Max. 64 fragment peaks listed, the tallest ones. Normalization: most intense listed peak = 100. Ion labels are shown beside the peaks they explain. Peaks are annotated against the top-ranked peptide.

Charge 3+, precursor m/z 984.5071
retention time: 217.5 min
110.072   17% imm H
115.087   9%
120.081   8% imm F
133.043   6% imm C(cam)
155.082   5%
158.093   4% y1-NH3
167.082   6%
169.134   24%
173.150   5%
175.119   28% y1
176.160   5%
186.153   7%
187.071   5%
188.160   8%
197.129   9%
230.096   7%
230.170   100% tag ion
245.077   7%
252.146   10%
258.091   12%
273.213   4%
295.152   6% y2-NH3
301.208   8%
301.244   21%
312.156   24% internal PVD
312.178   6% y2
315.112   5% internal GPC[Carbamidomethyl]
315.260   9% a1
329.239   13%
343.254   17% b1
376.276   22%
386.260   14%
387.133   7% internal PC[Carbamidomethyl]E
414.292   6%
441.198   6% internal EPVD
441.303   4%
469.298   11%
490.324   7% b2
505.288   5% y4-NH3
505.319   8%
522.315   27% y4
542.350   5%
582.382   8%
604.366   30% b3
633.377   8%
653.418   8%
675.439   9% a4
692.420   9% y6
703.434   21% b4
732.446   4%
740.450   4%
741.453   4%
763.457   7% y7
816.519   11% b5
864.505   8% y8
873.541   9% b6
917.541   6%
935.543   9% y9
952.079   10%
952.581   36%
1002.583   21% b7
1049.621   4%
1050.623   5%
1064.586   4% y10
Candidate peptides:
- [TMT6plex]-IFNVLGEPVDEMGPC[Carbamidomethyl]EATAGLPIHR - 99%
Modifications: a TMT 6/10/11-plex tag on the N-terminus and carbamidomethylation on C15; Molecular formula: C127[13C]4H208N33[15N]O39S2; Monoisotopic mass: 2950.4884 Da; Precursor error: +3.8 ppm; Explained intensity: 56%; Cleavages seen: 15 of 24; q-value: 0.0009; Protein match: ATP synthase subunit beta, chloroplastic (atpB, Q4G3C8); Organism: Emiliania huxleyi; Measured neutral mass: 2950.499 Da; Order not fixed by the main ion series: P8-C15, G20-L21, P22-I23

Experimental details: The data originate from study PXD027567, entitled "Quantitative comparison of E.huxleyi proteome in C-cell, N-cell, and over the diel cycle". The sample was sourced from Emiliania huxleyi. Digestion: trypsin. Recorded with HCD fragmentation (instrument: Q Exactive HF).